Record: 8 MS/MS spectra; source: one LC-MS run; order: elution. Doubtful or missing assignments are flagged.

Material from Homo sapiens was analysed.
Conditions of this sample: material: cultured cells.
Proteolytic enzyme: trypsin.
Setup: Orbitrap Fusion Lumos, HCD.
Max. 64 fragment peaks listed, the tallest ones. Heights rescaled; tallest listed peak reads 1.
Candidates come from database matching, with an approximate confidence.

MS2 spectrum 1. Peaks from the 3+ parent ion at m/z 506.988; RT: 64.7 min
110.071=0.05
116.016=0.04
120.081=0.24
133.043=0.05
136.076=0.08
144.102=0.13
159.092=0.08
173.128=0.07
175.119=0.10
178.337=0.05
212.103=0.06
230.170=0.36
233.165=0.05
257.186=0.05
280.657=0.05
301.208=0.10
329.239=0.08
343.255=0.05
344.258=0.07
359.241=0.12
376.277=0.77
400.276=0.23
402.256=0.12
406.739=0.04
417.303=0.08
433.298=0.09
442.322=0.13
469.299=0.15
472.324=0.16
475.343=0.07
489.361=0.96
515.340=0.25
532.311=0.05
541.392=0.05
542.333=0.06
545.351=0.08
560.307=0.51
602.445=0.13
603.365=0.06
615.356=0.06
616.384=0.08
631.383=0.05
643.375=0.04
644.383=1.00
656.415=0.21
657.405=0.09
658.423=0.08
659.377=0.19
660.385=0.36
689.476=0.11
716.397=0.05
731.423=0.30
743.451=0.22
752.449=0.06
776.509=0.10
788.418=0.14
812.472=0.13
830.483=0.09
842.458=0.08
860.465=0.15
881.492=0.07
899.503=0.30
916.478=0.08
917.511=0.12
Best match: (+229.16)-ATLEVSSIIK(+229.16)
ID confidence: almost certain, 99%
Could also be: n/a
Matched intensity: 48% | Protein: ADP-ribosylation factor GTPase-activating protein 3 (ARFGAP3, Q9NP61) | Observed mass: 1517.942 Da
Fragment matches:
110.071=0.05 = unknown
116.016=0.04 = unknown
120.081=0.24 = unknown
133.043=0.05 = unknown
136.076=0.08 = unknown
144.102=0.13 = unknown
159.092=0.08 = unknown
173.128=0.07 = unknown
175.119=0.10 = unknown
178.337=0.05 = unknown
212.103=0.06 = unknown
230.170=0.36 = tag ion
233.165=0.05 = unknown
257.186=0.05 = unknown
280.657=0.05 = unknown
301.208=0.10 = b(1)
329.239=0.08 = unknown
343.255=0.05 = unknown
344.258=0.07 = unknown
359.241=0.12 = unknown
376.277=0.77 = y(1)
400.276=0.23 = unknown
402.256=0.12 = b(2)
406.739=0.04 = unknown
417.303=0.08 = unknown
433.298=0.09 = unknown
442.322=0.13 = unknown
469.299=0.15 = unknown
472.324=0.16 = unknown
475.343=0.07 = unknown
489.361=0.96 = y(2)
515.340=0.25 = b(3)
532.311=0.05 = unknown
541.392=0.05 = unknown
542.333=0.06 = unknown
545.351=0.08 = unknown
560.307=0.51 = unknown
602.445=0.13 = y(3)
603.365=0.06 = unknown
615.356=0.06 = unknown
616.384=0.08 = a(4)
631.383=0.05 = unknown
643.375=0.04 = unknown
644.383=1.00 = b(4)
656.415=0.21 = unknown
657.405=0.09 = unknown
658.423=0.08 = unknown
659.377=0.19 = unknown
660.385=0.36 = unknown
689.476=0.11 = y(4)
716.397=0.05 = unknown
731.423=0.30 = unknown
743.451=0.22 = b(5)
752.449=0.06 = unknown
776.509=0.10 = y(5)
788.418=0.14 = unknown
812.472=0.13 = b(6)-H2O
830.483=0.09 = b(6)
842.458=0.08 = unknown
860.465=0.15 = unknown
881.492=0.07 = unknown
899.503=0.30 = b(7)-H2O
916.478=0.08 = unknown
917.511=0.12 = b(7)

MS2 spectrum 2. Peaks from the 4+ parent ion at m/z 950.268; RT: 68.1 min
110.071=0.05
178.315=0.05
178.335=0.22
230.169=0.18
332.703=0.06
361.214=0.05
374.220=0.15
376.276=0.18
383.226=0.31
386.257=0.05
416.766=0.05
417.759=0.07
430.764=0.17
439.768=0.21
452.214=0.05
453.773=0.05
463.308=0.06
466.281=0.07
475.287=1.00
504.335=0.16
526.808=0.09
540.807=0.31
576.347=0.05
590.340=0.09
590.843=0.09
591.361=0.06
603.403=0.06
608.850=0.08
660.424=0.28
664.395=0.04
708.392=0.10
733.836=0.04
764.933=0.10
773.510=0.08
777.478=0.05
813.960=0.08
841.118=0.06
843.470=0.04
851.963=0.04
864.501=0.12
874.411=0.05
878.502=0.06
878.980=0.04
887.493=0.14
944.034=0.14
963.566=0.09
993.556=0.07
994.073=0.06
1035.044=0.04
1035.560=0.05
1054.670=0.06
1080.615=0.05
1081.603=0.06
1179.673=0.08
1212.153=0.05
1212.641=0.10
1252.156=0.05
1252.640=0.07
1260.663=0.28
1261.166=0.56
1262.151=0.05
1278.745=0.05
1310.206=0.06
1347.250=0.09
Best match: (+229.16)-VPTHTLAMVVPPQEPDRTSQENSPALLGVQK(+229.16)
ID confidence: almost certain, 99%
Could also be: n/a
Matched intensity: 65% | Protein: Ankyrin repeat and KH domain-containing protein 1 (ANKHD1, Q8IWZ3) | Observed mass: 3797.043 Da
Fragment matches:
110.071=0.05 = imm. H
178.315=0.05 = unknown
178.335=0.22 = unknown
230.169=0.18 = tag ion
332.703=0.06 = b(4)++
361.214=0.05 = unknown
374.220=0.15 = b(5)-H2O++
376.276=0.18 = y(1)
383.226=0.31 = b(5)++
386.257=0.05 = unknown
416.766=0.05 = unknown
417.759=0.07 = unknown
430.764=0.17 = b(6)-H2O++
439.768=0.21 = b(6)++
452.214=0.05 = PPQE internal
453.773=0.05 = unknown
463.308=0.06 = unknown
466.281=0.07 = b(7)-H2O++
475.287=1.00 = b(7)++
504.335=0.16 = y(2)
526.808=0.09 = unknown
540.807=0.31 = b(8)++
576.347=0.05 = unknown
590.340=0.09 = b(9)++
590.843=0.09 = b(9)++ M+1
591.361=0.06 = unknown
603.403=0.06 = y(3)
608.850=0.08 = unknown
660.424=0.28 = y(4)
664.395=0.04 = b(4)
708.392=0.10 = unknown
733.836=0.04 = unknown
764.933=0.10 = unknown
773.510=0.08 = y(5)
777.478=0.05 = unknown
813.960=0.08 = unknown
841.118=0.06 = unknown
843.470=0.04 = unknown
851.963=0.04 = unknown
864.501=0.12 = unknown
874.411=0.05 = unknown
878.502=0.06 = unknown
878.980=0.04 = unknown
887.493=0.14 = unknown
944.034=0.14 = unknown
963.566=0.09 = unknown
993.556=0.07 = unknown
994.073=0.06 = unknown
1035.044=0.04 = unknown
1035.560=0.05 = unknown
1054.670=0.06 = y(8)
1080.615=0.05 = b(8)
1081.603=0.06 = unknown
1179.673=0.08 = b(9)
1212.153=0.05 = y(20)++
1212.641=0.10 = unknown
1252.156=0.05 = y(21)-NH3++
1252.640=0.07 = unknown
1260.663=0.28 = y(21)++
1261.166=0.56 = y(21)++ M+1
1262.151=0.05 = unknown
1278.745=0.05 = b(10)
1310.206=0.06 = y(22)++
1347.250=0.09 = unknown

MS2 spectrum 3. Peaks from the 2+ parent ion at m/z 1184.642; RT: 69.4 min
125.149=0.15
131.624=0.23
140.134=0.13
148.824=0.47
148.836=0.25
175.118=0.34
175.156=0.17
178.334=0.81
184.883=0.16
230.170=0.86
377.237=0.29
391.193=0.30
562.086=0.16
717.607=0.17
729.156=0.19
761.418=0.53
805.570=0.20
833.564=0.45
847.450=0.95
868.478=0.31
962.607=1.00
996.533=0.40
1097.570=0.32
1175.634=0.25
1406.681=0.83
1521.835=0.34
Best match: (+229.16)-FVK(+229.16)EPAFEDITLESER
ID confidence: highly likely, 90%
Could also be: n/a
Matched intensity: 69% | Protein: Pre-mRNA-processing factor 40 homolog A (PRPF40A, O75400) | Observed mass: 2367.269 Da
Fragment matches:
125.149=0.15 = unknown
131.624=0.23 = unknown
140.134=0.13 = unknown
148.824=0.47 = unknown
148.836=0.25 = unknown
175.118=0.34 = y(1)
175.156=0.17 = unknown
178.334=0.81 = unknown
184.883=0.16 = unknown
230.170=0.86 = tag ion
377.237=0.29 = b(1)
391.193=0.30 = y(3)
562.086=0.16 = unknown
717.607=0.17 = unknown
729.156=0.19 = unknown
761.418=0.53 = b(9)++
805.570=0.20 = a(3)
833.564=0.45 = b(3)
847.450=0.95 = y(7)
868.478=0.31 = b(11)++
962.607=1.00 = b(4)
996.533=0.40 = y(15)++
1097.570=0.32 = unknown
1175.634=0.25 = p-H2O++
1406.681=0.83 = y(12)
1521.835=0.34 = b(9)

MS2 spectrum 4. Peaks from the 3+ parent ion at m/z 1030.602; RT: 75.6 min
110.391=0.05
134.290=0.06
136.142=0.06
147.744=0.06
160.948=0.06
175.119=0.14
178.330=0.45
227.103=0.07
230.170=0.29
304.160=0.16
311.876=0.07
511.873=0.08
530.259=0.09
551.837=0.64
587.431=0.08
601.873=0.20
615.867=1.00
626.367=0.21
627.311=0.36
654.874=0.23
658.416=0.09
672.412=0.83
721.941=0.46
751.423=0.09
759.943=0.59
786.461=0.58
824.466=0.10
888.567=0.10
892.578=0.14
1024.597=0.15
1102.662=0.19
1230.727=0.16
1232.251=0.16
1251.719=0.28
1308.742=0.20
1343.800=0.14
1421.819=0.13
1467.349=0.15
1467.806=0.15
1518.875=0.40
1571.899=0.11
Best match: (+229.16)-K(+229.16)MGLVDQLVEPLGPGLK(+229.16)PPEER
ID confidence: almost certain, 99%
Could also be: n/a
Matched intensity: 83% | Protein: Trifunctional enzyme subunit alpha, mitochondrial (HADHA, P40939) | Observed mass: 3088.784 Da
Fragment matches:
110.391=0.05 = unknown
134.290=0.06 = unknown
136.142=0.06 = unknown
147.744=0.06 = unknown
160.948=0.06 = unknown
175.119=0.14 = y(1)
178.330=0.45 = unknown
227.103=0.07 = EP internal
230.170=0.29 = tag ion
304.160=0.16 = y(2)
311.876=0.07 = unknown
511.873=0.08 = unknown
530.259=0.09 = y(4)
551.837=0.64 = b(6)++
587.431=0.08 = b(1)
601.873=0.20 = unknown
615.867=1.00 = b(7)++
626.367=0.21 = y(9)++
627.311=0.36 = y(5)
654.874=0.23 = y(10)++
658.416=0.09 = unknown
672.412=0.83 = b(8)++
721.941=0.46 = b(9)++
751.423=0.09 = y(12)-NH3++
759.943=0.59 = y(12)++
786.461=0.58 = b(10)++
824.466=0.10 = y(13)++
888.567=0.10 = b(4)
892.578=0.14 = unknown
1024.597=0.15 = p-H2O+++
1102.662=0.19 = b(6)
1230.727=0.16 = b(7)
1232.251=0.16 = b(17)++
1251.719=0.28 = y(9)
1308.742=0.20 = y(10)
1343.800=0.14 = b(8)
1421.819=0.13 = y(11)
1467.349=0.15 = unknown
1467.806=0.15 = unknown
1518.875=0.40 = y(12)
1571.899=0.11 = b(10)

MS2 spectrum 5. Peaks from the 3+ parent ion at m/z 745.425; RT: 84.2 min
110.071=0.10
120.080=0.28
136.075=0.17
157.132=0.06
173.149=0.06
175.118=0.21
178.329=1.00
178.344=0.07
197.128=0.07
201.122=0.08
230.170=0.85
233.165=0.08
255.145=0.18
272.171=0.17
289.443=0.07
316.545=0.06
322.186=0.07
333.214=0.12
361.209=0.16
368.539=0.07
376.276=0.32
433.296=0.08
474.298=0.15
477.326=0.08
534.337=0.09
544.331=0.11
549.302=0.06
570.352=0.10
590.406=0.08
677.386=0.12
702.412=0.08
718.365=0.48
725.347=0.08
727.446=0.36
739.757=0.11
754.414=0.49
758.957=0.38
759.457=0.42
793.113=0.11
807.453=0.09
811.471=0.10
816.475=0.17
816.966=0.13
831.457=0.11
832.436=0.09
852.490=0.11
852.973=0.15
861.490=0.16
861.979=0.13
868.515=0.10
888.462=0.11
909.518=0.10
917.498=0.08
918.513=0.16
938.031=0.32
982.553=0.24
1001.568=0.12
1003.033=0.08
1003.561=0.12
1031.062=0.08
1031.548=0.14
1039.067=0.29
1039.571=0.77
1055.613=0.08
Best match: (+229.16)-MLEDLGFK(+229.16)DLTLQPR
ID confidence: almost certain, 99%
Could also be: n/a
Matched intensity: 47% | Protein: RanBP-type and C3HC4-type zinc finger-containing protein 1 (RBCK1, Q9BYM8) | Observed mass: 2233.253 Da
Fragment matches:
110.071=0.10 = unknown
120.080=0.28 = imm. F
136.075=0.17 = unknown
157.132=0.06 = unknown
173.149=0.06 = unknown
175.118=0.21 = y(1)
178.329=1.00 = unknown
178.344=0.07 = unknown
197.128=0.07 = unknown
201.122=0.08 = unknown
230.170=0.85 = tag ion
233.165=0.08 = unknown
255.145=0.18 = y(2)-NH3
272.171=0.17 = y(2)
289.443=0.07 = unknown
316.545=0.06 = unknown
322.186=0.07 = unknown
333.214=0.12 = a(1)
361.209=0.16 = b(1)
368.539=0.07 = unknown
376.276=0.32 = unknown
433.296=0.08 = unknown
474.298=0.15 = b(2)
477.326=0.08 = unknown
534.337=0.09 = unknown
544.331=0.11 = unknown
549.302=0.06 = unknown
570.352=0.10 = unknown
590.406=0.08 = unknown
677.386=0.12 = GFK(+229.16)D internal
702.412=0.08 = y(10)++
718.365=0.48 = b(4)
725.347=0.08 = unknown
727.446=0.36 = y(6)
739.757=0.11 = p-NH3+++
754.414=0.49 = b(9)++
758.957=0.38 = y(11)++
759.457=0.42 = y(11)++ M+1
793.113=0.11 = unknown
807.453=0.09 = y(12)-H2O++
811.471=0.10 = unknown
816.475=0.17 = y(12)++
816.966=0.13 = unknown
831.457=0.11 = b(5)
832.436=0.09 = unknown
852.490=0.11 = b(11)-H2O++
852.973=0.15 = b(11)-NH3++
861.490=0.16 = b(11)++
861.979=0.13 = unknown
868.515=0.10 = unknown
888.462=0.11 = b(6)
909.518=0.10 = b(12)-NH3++
917.498=0.08 = unknown
918.513=0.16 = unknown
938.031=0.32 = unknown
982.553=0.24 = unknown
1001.568=0.12 = unknown
1003.033=0.08 = unknown
1003.561=0.12 = unknown
1031.062=0.08 = unknown
1031.548=0.14 = unknown
1039.067=0.29 = unknown
1039.571=0.77 = unknown
1055.613=0.08 = unknown

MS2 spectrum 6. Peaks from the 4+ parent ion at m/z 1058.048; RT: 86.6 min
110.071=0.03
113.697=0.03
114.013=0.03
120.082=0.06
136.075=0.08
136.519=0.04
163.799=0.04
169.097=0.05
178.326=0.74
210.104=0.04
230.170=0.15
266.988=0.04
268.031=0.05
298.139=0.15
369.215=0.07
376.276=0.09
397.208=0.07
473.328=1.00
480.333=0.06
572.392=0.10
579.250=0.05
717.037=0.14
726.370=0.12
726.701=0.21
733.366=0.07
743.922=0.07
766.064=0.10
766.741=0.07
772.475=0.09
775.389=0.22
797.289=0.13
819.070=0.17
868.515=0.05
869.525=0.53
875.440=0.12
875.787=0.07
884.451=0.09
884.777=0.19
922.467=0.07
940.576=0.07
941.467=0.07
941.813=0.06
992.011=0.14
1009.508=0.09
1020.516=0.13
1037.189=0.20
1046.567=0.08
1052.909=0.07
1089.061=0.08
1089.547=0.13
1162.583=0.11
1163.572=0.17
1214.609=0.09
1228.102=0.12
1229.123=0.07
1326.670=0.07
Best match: (+42.01)-MDSK(+229.16)YQC(+57.02)VK(+229.16)LNDGHFMPVLGFGTYAPAEVPK(+229.16)
ID confidence: highly likely, 90%
Could also be: n/a
Matched intensity: 54% | Observed mass: 4228.163 Da
Fragment matches:
110.071=0.03 = imm. H
113.697=0.03 = unknown
114.013=0.03 = unknown
120.082=0.06 = imm. F
136.075=0.08 = imm. Y
136.519=0.04 = unknown
163.799=0.04 = unknown
169.097=0.05 = AP internal
178.326=0.74 = unknown
210.104=0.04 = unknown
230.170=0.15 = tag ion
266.988=0.04 = unknown
268.031=0.05 = unknown
298.139=0.15 = PAE internal
369.215=0.07 = unknown
376.276=0.09 = y(1)
397.208=0.07 = PAEV internal
473.328=1.00 = y(2)
480.333=0.06 = unknown
572.392=0.10 = y(3)
579.250=0.05 = unknown
717.037=0.14 = unknown
726.370=0.12 = b(14)+++
726.701=0.21 = b(14)+++ M+1
733.366=0.07 = b(4)
743.922=0.07 = unknown
766.064=0.10 = unknown
766.741=0.07 = unknown
772.475=0.09 = y(5)
775.389=0.22 = b(15)+++
797.289=0.13 = unknown
819.070=0.17 = b(16)+++
868.515=0.05 = unknown
869.525=0.53 = y(6)
875.440=0.12 = unknown
875.787=0.07 = unknown
884.451=0.09 = b(18)+++
884.777=0.19 = unknown
922.467=0.07 = unknown
940.576=0.07 = y(7)
941.467=0.07 = unknown
941.813=0.06 = unknown
992.011=0.14 = b(12)++
1009.508=0.09 = unknown
1020.516=0.13 = b(13)++
1037.189=0.20 = unknown
1046.567=0.08 = unknown
1052.909=0.07 = unknown
1089.061=0.08 = b(14)++
1089.547=0.13 = unknown
1162.583=0.11 = b(15)++
1163.572=0.17 = unknown
1214.609=0.09 = unknown
1228.102=0.12 = b(16)++
1229.123=0.07 = unknown
1326.670=0.07 = unknown

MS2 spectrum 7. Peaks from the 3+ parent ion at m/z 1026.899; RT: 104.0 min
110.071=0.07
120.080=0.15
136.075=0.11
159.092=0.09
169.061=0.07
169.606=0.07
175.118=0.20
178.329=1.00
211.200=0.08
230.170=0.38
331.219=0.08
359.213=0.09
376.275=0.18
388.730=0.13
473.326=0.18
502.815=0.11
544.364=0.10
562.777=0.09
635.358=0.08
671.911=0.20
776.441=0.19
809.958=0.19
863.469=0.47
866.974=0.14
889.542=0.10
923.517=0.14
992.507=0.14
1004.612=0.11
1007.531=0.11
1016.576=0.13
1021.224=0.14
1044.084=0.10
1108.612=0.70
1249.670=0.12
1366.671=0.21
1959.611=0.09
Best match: (+229.16)-ELYIDPSK(+229.16)VDNLLQLGFTAQEAR
ID confidence: highly likely, 90%
Could also be: n/a
Matched intensity: 51% | Protein: NEDD8 ultimate buster 1 (NUB1, Q9Y5A7) | Observed mass: 3077.675 Da
Fragment matches:
110.071=0.07 = unknown
120.080=0.15 = imm. F
136.075=0.11 = imm. Y
159.092=0.09 = unknown
169.061=0.07 = unknown
169.606=0.07 = unknown
175.118=0.20 = y(1)
178.329=1.00 = unknown
211.200=0.08 = unknown
230.170=0.38 = tag ion
331.219=0.08 = a(1)
359.213=0.09 = b(1)
376.275=0.18 = unknown
388.730=0.13 = unknown
473.326=0.18 = unknown
502.815=0.11 = unknown
544.364=0.10 = SK(+229.16)V internal
562.777=0.09 = unknown
635.358=0.08 = b(3)
671.911=0.20 = unknown
776.441=0.19 = unknown
809.958=0.19 = b(10)++
863.469=0.47 = b(5)
866.974=0.14 = b(11)++
889.542=0.10 = unknown
923.517=0.14 = b(12)++
992.507=0.14 = y(9)
1004.612=0.11 = unknown
1007.531=0.11 = unknown
1016.576=0.13 = y(16)++
1021.224=0.14 = p-NH3+++
1044.084=0.10 = b(14)++
1108.612=0.70 = y(18)++
1249.670=0.12 = unknown
1366.671=0.21 = unknown
1959.611=0.09 = unknown

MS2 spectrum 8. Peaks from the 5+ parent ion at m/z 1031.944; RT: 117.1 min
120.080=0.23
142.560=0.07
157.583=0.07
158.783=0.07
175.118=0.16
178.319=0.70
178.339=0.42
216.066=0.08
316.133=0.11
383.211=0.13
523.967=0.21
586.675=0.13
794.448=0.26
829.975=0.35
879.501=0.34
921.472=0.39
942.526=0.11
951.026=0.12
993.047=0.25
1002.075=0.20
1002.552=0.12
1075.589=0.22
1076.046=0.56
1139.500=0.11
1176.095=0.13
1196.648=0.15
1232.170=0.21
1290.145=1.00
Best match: unassigned
Observed mass: 5154.684 Da